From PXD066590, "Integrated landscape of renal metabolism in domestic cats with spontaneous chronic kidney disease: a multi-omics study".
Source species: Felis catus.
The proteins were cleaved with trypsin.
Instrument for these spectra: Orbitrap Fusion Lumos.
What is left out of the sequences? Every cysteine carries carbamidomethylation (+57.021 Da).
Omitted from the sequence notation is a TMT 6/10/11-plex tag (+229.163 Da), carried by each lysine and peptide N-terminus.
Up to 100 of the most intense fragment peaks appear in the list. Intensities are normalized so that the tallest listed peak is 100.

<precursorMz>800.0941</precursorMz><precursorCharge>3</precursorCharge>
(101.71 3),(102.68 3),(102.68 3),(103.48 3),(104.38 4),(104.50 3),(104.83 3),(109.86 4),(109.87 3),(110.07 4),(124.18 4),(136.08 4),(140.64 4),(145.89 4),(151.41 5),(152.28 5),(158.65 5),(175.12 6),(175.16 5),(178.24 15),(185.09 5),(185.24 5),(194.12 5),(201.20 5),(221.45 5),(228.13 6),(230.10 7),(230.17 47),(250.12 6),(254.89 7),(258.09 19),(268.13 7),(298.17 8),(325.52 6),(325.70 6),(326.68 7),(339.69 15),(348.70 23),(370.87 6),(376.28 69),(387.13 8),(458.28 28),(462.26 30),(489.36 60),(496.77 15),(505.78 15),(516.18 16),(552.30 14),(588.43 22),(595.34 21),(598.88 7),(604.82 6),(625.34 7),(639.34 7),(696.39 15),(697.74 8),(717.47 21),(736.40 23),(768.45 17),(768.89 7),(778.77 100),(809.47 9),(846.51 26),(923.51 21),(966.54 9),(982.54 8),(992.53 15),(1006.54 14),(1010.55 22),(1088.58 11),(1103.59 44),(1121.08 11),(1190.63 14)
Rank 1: LDHTLNSPTSPCEEVIK, 99%
Modifications: only the fixed ones
Theoretical neutral mass: 2397.2616 Da
Intensity explained: 64%
Protein: Fibronectin type-III domain-containing protein (PHYHIPL, A0ABI7XZC2)
Position in protein: 6-22
Organism: Felis catus
Observed mass: 2397.260 Da
Peak annotations: y1 +K (376.28) | y2 +I (489.36) | y3 +V (588.43) | y4 +E (717.47) | y5 +E (846.51) | y6 +C (1006.54) | y7 +P (1103.59) | y7^2+ (552.30) | y8 +S (1190.63) | b2 +LD (458.28) | b3 +H (595.34) | b3^2+ (298.17) | b4 +T (696.39) | b4^2+ (348.70) | b5 +L (809.47) | b6 +N (923.51) | b6^2+ (462.26) | b7 +S (1010.55) | b7^2+ (505.78) | b9^2+ +PT (604.82) | b4-18^2+ (339.69) | b7-18 (992.53) | b7-18^2+ (496.77) | b10-18^2+ (639.34) | internal SP (185.09) | internal LN (228.13) | internal PC-28 (230.10) | internal PC (258.09) | internal PCE (387.13) | internal PCEE (516.18) | H immonium (110.07) | intact tag (230.17)